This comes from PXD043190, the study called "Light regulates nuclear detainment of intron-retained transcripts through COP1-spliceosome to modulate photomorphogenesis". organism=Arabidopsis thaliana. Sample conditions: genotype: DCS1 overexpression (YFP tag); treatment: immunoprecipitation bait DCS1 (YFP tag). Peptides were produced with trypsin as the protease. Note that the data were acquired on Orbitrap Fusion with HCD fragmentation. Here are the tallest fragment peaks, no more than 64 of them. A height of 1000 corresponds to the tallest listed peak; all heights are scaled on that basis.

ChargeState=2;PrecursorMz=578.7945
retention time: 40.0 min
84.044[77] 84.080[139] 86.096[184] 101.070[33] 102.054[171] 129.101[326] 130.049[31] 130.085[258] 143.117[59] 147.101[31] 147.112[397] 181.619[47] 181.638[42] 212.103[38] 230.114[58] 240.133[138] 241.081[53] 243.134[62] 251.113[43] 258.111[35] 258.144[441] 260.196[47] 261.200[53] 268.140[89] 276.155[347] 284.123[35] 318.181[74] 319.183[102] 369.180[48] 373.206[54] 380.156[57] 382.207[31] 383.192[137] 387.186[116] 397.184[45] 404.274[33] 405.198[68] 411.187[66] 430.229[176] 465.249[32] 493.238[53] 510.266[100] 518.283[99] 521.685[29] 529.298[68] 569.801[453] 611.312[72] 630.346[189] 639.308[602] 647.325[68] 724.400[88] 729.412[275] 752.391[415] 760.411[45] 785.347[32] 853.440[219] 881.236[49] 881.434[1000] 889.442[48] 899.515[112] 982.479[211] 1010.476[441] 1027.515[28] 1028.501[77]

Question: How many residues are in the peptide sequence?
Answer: The peptide has 9 residues.

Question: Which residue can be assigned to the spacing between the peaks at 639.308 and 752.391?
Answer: The distance between the peaks is 113.083, which fits the residue mass of leucine or isoleucine (L/I), 113.084.

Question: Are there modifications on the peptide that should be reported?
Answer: Yes. On the peptide: cyclisation to pyroglutamate on the N-terminus.

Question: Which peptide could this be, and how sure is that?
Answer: [Gln->pyro-Glu]-QREIELEEK
Conf.: 99%
Other contenders: none

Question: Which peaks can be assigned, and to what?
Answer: 84.044 a1; 84.080 immonium K-NH3; 86.096 immonium L/I; 101.070 immonium Q; 102.054 immonium E; 129.101 y1-H2O; 130.085 y1-NH3; 147.112 y1; 243.134 int EI; 251.113 b2-NH3; 258.144 y2-H2O; 268.140 b2; 276.155 y2; 380.156 b3-NH3; 387.186 y3-H2O; 397.184 b3; 405.198 y3; 493.238 b4-NH3; 510.266 b4; 518.283 y4; 611.312 a5; 639.308 b5; 647.325 y5; 724.400 a6; 752.391 b6; 760.411 y6; 853.440 a7; 881.434 b7; 889.442 y7; 982.479 a8; 1010.476 b8

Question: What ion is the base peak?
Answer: m/z 881.434 is b7: the first 7 residues (QREIELE), charge 1+.